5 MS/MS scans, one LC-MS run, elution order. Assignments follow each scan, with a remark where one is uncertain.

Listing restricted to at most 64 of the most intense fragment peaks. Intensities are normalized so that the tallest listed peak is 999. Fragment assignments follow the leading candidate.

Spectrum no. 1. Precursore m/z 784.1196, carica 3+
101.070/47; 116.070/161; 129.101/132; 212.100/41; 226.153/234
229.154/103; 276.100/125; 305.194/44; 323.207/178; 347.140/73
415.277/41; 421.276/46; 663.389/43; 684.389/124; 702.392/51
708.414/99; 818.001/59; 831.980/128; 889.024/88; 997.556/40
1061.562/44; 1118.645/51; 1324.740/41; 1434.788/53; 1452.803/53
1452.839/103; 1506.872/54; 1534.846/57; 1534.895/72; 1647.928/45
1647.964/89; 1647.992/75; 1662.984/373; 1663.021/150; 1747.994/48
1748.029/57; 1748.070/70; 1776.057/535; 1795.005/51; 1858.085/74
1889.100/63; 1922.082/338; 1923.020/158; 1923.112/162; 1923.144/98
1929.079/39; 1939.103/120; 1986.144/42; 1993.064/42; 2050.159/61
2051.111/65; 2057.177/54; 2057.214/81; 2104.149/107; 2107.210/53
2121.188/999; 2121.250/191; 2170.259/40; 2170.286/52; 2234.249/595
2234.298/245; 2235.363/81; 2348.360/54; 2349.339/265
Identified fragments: 101.070: immonium Q | 116.070: y(1)+ | 226.153: b(2)+ | 229.154: y(2)+ | 305.194: b(3)-H2O+ | 323.207: b(3)+ | 347.140: int M(ox)QA | 831.980: b(15)++ | 1061.562: b(19)++ | 1434.788: b(13)-H2O+ | 1452.803: b(13)+ | 1662.984: b(15)+ | 1748.029: a(16)+ | 1776.057: b(16)+ | 1923.112: b(17)+ | 2051.111: b(18)+ | 2104.149: b(19)-H2O+ | 2107.210: y(19)-H2O+
Top candidate: KPPKPVSKMRMATPLLM(ox)QALP (85%)
Modifications: oxidation on M17
Formula: C105H184N28O26S3
Precursor mass error: +11.5 ppm
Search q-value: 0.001
Organism: Homo sapiens
Precursor neutral mass: 2349.337 Da

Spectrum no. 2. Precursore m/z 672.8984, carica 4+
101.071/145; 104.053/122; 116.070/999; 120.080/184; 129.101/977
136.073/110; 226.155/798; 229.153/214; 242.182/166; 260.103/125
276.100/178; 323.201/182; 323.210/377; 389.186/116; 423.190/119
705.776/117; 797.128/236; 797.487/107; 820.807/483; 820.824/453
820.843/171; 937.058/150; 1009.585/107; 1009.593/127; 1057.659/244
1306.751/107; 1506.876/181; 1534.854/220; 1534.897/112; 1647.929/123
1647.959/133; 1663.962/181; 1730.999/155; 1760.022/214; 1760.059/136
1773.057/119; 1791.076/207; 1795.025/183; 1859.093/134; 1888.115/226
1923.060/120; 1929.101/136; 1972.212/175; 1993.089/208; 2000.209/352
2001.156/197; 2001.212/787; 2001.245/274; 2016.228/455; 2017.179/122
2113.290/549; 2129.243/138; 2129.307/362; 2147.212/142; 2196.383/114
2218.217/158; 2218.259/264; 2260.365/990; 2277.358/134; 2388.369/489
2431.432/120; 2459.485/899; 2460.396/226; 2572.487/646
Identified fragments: 101.071: immonium Q | 104.053: immonium M | 116.070: y(1)+ | 229.153: y(2)+ | 242.182: b(2)+ | 323.210: int PKP | 389.186: int LM(ox)Q | 797.128: b(21)+++ | 820.807: b(22)+++ | 1057.659: b(19)++ | 1773.057: b(16)-H2O+ | 1791.076: b(16)+ | 1888.115: b(17)+ | 2001.212: b(18)+ | 2460.396: b(22)+
Top candidate: KLPKPPKPVSKMRMATPLLM(ox)QALP (70%); KLPKPPKPVSKMRM(ox)ATPLLMQALP (10%); KLPKPPKPVSKM(ox)RMATPLLMQALP (10%)
Organism: Homo sapiens
Precursor neutral mass: 2687.564 Da

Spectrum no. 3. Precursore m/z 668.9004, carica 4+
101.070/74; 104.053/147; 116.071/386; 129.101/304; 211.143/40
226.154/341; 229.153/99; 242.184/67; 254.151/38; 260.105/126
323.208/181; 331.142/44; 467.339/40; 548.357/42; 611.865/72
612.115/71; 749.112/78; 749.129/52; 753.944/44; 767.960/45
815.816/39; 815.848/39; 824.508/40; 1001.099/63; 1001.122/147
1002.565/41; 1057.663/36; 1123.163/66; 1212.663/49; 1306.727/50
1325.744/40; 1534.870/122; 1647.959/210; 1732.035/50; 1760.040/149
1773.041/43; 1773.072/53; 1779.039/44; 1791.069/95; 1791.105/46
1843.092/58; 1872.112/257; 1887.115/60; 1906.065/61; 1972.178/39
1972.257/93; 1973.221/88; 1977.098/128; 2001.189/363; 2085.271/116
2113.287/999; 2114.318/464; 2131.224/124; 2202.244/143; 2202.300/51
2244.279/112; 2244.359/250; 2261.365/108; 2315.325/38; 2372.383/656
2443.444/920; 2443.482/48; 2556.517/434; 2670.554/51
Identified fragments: 101.070: immonium Q | 104.053: immonium M | 116.071: y(1)+ | 211.143: y(2)-H2O+ | 229.153: y(2)+ | 242.184: b(2)+ | 323.208: int PKP | 331.142: int MQA | 467.339: b(4)+ | 548.357: int PKPPK | 749.112: b(20)+++ | 1001.099: b(18)++ | 1057.663: b(19)++ | 1123.163: b(20)++ | 1773.041: b(16)-H2O+ | 1791.069: b(16)+ | 1973.221: a(18)+ | 2001.189: b(18)+ | 2114.318: b(19)+
Top candidate: KLPKPPKPVSKMRMATPLLMQALP (90%)
Modifications: none
Formula: C122H214N32O28S3
Precursor mass error: +9.6 ppm
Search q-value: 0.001
Organism: Homo sapiens
Precursor neutral mass: 2671.572 Da

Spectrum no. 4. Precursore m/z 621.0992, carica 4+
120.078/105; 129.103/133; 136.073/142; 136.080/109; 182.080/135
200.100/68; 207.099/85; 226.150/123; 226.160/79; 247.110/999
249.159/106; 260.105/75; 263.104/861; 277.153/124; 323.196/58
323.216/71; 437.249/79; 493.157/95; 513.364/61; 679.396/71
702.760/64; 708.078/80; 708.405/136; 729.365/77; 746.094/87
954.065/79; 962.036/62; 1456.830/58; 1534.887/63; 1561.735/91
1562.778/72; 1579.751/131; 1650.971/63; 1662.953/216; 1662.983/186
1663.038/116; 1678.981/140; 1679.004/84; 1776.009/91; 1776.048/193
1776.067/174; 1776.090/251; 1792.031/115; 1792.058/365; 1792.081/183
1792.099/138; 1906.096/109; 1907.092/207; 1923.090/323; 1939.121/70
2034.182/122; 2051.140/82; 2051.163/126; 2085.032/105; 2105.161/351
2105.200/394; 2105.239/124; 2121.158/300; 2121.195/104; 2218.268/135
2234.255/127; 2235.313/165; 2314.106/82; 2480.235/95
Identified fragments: 226.160: b(2)+ | 247.110: y(2)+ | 323.216: b(3)+ | 708.078: b(19)+++ | 708.405: b(19)+++ 13C | 962.036: b(17)++ | 1662.953: b(15)+ | 1776.048: b(16)+ | 1906.096: b(17)-NH3+ | 1907.092: b(17)-NH3+ 13C | 1923.090: b(17)+ | 2034.182: b(18)-NH3+ | 2051.140: b(18)+ | 2105.161: b(19)-NH3+ | 2218.268: b(20)-NH3+ | 2235.313: b(20)+
Top candidate: KPPKPVSKMRMATPLLM(ox)QALPM (25%); KPPKPVSKM(ox)RMATPLLMQALPM (25%); KPPKPVSKMRM(ox)ATPLLMQALPM (25%); KPPKPVSKMRMATPLLMQALPM(ox) (15%)
Organism: Homo sapiens
Precursor neutral mass: 2480.368 Da

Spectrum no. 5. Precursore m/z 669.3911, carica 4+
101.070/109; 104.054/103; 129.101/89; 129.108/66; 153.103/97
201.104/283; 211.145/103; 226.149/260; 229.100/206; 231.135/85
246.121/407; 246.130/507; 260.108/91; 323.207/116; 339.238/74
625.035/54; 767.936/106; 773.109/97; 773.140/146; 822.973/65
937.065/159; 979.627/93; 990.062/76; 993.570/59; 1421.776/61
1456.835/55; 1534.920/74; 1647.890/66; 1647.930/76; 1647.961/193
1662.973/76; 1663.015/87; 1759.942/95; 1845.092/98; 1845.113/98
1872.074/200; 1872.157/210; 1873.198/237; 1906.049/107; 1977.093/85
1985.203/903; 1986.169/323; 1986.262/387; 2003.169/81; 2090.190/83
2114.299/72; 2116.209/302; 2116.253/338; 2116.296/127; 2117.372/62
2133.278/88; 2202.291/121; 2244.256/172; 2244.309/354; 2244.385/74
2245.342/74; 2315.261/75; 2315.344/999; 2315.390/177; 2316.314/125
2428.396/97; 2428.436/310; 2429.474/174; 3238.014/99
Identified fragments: 101.070: immonium Q | 104.054: immonium M | 211.145: b(2)+ | 246.130: y(2)+ | 339.238: b(3)+ | 625.035: b(17)+++ | 822.973: b(15)-H2O++ | 937.065: b(17)++ | 993.570: b(18)++ | 1662.973: b(15)+ | 1759.942: b(16)+ | 1986.169: b(18)+ | 2245.342: b(20)+ | 2316.314: b(21)+ | 2429.474: b(22)+
Top candidate: LPKPPKPVSKMRMATPLLMQALPM-(amid) (90%)
Modifications: amidation on the C-terminus
Formula: C121H212N32O27S4
Precursor mass error: +10.1 ppm
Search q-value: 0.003
Organism: Homo sapiens
Precursor neutral mass: 2673.535 Da

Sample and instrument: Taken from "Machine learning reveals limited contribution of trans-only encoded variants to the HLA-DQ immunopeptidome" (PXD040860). Sample origin: Homo sapiens. The sample: run type: fraction series; strain: IHW09023; material: HLA-homozygous B lymphoblastoid cells; medium: RPMI with 15% fetal bovine serum and sodium pyruvate; extract: HLA-DQ-bound peptides (SPVL3 antibody affinity eluate); fraction: RP-HPLC fraction 24. Peptides analyzed as is, no protease digest. Recorded on TripleTOF 5600.